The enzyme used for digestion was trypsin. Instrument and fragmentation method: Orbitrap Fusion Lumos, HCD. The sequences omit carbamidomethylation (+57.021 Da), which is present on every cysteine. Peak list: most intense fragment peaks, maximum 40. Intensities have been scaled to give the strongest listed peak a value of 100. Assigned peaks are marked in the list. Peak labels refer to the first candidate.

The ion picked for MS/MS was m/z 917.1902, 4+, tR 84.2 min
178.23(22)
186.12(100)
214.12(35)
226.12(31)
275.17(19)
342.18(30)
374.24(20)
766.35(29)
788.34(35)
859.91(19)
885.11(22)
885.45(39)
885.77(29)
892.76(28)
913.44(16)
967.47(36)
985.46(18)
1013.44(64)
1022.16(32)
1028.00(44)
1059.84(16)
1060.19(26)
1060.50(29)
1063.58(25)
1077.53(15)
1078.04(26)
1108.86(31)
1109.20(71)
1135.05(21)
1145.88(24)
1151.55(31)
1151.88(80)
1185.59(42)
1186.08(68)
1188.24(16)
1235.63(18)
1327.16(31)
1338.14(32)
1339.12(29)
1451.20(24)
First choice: unidentified
Measured neutral mass: 3664.732 Da